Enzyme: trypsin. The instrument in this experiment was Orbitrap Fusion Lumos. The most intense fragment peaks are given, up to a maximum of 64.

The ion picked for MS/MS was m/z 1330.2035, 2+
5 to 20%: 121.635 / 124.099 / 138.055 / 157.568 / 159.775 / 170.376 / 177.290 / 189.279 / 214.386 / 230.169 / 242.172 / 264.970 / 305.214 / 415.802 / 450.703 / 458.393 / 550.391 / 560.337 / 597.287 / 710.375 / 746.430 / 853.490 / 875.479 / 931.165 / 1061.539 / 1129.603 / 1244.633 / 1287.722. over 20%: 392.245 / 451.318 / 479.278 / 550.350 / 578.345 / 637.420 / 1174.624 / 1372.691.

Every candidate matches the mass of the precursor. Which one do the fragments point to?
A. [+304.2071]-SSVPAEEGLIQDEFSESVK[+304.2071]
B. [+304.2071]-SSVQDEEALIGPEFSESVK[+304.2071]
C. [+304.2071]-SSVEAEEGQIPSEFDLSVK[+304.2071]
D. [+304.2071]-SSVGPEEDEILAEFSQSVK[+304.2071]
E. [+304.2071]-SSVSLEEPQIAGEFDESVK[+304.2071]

It is A, [+304.2071]-SSVPAEEGLIQDEFSESVK[+304.2071].

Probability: 0.99
Fragment matches:
451.318,y1 +K[+304.2071]
550.391,y2 +V
637.420,y3 +S
853.490,y5 +SE
1129.603,y7 +EF
1244.633,y8 +D
1372.691,y9 +Q
392.245,b1 +[+304.2071]-S
479.278,b2 +S
578.345,b3 +V
746.430,b5 +PA
875.479,b6 +E
1061.539,b8 +EG
1174.624,b9 +L
560.337,b3-H2O
550.350,a3
597.287,int. PAEEGL
305.214,whole tag